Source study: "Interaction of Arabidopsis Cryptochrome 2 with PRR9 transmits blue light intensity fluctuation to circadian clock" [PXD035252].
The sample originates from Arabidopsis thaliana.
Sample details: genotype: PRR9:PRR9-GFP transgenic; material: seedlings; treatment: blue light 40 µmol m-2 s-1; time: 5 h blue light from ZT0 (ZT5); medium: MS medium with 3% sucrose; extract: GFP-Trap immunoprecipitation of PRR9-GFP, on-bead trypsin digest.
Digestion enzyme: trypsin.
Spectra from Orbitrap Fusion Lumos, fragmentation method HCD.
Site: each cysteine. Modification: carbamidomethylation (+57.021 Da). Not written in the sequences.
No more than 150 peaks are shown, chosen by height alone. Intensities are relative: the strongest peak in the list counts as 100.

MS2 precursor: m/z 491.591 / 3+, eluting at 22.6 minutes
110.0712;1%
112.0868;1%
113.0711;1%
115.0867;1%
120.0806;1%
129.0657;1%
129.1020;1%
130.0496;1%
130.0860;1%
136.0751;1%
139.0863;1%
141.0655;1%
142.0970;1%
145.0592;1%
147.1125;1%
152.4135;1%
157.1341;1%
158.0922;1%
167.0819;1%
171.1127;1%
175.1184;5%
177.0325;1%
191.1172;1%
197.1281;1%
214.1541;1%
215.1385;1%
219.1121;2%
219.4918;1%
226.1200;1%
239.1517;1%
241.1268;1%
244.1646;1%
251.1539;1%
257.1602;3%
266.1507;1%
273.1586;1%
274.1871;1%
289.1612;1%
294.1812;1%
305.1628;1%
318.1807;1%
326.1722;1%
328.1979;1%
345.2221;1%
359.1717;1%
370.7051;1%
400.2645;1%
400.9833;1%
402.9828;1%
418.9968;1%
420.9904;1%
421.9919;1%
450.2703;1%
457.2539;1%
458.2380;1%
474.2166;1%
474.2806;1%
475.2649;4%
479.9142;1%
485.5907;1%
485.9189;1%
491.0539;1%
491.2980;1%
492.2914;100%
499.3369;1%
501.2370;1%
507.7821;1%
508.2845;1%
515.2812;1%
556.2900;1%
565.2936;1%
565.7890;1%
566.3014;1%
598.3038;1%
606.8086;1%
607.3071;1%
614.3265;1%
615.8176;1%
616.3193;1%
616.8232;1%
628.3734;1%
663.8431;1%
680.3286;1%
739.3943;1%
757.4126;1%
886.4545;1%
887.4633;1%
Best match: ELTDKEEEVRPK (good)
Mods: none | Explained intensity: 5% | Cleavages seen: 10 of 11 | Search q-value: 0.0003 | Neutral mass: 1471.751 Da | Order taken from the database: E1-L2
Annotated peaks:
- 112.0868: imm(R-NH3)
- 129.1020: y1-H2O
- 130.0860: y1-NH3
- 147.1125: y1
- 215.1385: a2
- 244.1646: y2
- 326.1722: b3-H2O
- 370.7051: y6-NH3++
- 400.2645: y3
- 485.5907: p-H2O+++
- 485.9189: p-NH3+++
- 499.3369: y4
- 507.7821: y8++
- 508.2845: y8++ 13C
- 556.2900: y9-H2O++
- 565.2936: y9++
- 606.8086: y10-H2O++
- 607.3071: y10-NH3++
- 615.8176: y10++
- 616.3193: y10++ 13C
- 616.8232: y10++ 13C2
- 628.3734: y5
- 663.8431: y11-NH3++
- 739.3943: y6-H2O
- 757.4126: y6
- 886.4545: y7
- 887.4633: y7 13C